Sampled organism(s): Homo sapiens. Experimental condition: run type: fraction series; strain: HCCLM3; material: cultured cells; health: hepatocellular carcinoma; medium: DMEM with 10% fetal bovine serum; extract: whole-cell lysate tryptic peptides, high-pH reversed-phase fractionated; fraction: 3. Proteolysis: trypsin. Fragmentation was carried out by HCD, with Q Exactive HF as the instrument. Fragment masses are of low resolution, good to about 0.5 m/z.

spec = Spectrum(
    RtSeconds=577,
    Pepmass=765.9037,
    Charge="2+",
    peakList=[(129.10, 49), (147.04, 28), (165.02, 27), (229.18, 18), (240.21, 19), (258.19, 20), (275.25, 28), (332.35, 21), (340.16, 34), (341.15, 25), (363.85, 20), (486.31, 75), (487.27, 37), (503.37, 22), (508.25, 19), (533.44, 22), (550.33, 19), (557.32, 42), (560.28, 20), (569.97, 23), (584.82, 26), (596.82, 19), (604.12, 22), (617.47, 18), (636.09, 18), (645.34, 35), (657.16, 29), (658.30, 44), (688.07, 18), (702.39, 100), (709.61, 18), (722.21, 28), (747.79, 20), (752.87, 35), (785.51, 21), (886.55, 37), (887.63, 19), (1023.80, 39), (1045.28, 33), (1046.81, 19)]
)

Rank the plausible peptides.
LKEHHTVEAPGGQK
Confidence: confident, 99%
Other possibilities: n/a

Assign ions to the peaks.
129.10 [y_1-H2O]; 147.04 [y_1]; 258.19 [y_2-NH3]; 275.25 [y_2]; 332.35 [y_3]; 486.31 [y_5]; 508.25 [b_4]; 557.32 [y_6]; 617.47 [a_5]; 645.34 [b_5]; 709.61 [y_13(2+)]; 785.51 [y_8]; 886.55 [y_9]; 887.63 [y_9 iso1]; 1023.80 [y_10]

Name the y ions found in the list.
y1, y2, y3, y5, y6, y8, y9, y10 and y13.